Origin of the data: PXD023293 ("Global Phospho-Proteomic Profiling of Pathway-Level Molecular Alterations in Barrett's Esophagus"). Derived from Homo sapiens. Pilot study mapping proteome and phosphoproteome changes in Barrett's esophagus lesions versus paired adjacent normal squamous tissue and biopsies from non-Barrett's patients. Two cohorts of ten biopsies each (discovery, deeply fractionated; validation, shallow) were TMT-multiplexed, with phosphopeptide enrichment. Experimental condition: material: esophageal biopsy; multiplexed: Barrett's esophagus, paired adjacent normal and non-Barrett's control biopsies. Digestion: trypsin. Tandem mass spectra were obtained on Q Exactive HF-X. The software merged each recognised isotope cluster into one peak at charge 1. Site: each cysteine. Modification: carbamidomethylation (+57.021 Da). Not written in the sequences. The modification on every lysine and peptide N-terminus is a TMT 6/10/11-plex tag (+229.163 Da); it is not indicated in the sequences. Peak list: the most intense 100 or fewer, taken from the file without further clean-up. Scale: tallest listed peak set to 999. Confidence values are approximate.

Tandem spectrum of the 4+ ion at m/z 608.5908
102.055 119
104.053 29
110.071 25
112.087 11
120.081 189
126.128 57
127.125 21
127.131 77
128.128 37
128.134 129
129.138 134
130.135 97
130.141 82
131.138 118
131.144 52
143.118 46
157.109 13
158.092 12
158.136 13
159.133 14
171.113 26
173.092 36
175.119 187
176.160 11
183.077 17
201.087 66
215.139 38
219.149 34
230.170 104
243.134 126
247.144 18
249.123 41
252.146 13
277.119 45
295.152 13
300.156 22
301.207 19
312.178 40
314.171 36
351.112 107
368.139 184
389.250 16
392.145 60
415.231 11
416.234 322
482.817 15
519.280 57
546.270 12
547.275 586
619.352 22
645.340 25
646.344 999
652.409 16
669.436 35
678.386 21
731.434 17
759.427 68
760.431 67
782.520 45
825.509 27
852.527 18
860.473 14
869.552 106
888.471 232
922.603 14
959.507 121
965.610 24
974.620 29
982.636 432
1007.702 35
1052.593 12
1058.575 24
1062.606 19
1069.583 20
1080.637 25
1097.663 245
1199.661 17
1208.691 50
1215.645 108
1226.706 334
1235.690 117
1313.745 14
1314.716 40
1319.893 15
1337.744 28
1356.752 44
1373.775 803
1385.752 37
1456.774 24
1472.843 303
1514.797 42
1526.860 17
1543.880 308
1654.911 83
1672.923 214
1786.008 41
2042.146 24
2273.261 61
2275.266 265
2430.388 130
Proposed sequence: ADMVIEAVFEDLSLKHR 99%
Calculated monoisotopic mass: 2430.3347 Da; Precursor mass error: -0.2 ppm; Bond coverage: 16 of 16; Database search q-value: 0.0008; Neutral mass: 2430.334 Da; Residues whose order the peaks leave open: none
Ions assigned: 102.06 imm(E); 104.05 imm(M); 110.07 imm(H); 112.09 imm(R-NH3); 120.08 imm(F); 126.13 tag reporter; 127.13 tag reporter; 127.13 tag reporter; 128.13 tag reporter; 128.13 tag reporter; 129.14 tag reporter; 130.14 tag reporter; 130.14 tag reporter; 131.14 tag reporter; 131.14 tag reporter; 143.12 internal-AV-CO; 157.11 y1-H2O; 158.09 y1-NH3; 171.11 internal-AV; 173.09 internal-EA-CO; 175.12 y1; 183.08 internal-EA-H2O; 201.09 internal-EA; 215.14 internal-IE-CO; 219.15 internal-VF-CO; 230.17 intact tag; 243.13 internal-IE; 247.14 internal-VF; 249.12 internal-FE-CO; 277.12 internal-FE; 295.15 y2-NH3; 300.16 internal-EAV; 301.21 b1; 312.18 y2; 314.17 internal-IEA; 392.15 internal-FED; 416.23 b2; 482.82 y6-H2O²⁺; 519.28 a3; 547.28 b3; 646.34 b4; 652.41 y3-NH3; 669.44 y3; 678.39 y9-H2O²⁺; 731.43 a5; 759.43 b5; 760.43 b5 iso1; 782.52 y4; 852.53 y5-NH3; 860.47 a6; 869.55 y5; 888.47 b6; 959.51 b7; 965.61 y6-NH3; 982.64 y6; 1058.58 b8; 1080.64 y7-NH3; 1097.66 y7; 1208.69 y8-H2O; 1226.71 y8; 1356.75 y9-NH3; 1373.78 y9; 1472.84 y10; 1526.86 y11-NH3; 1543.88 y11; 1654.91 y12-H2O; 1672.92 y12; 1786.01 y13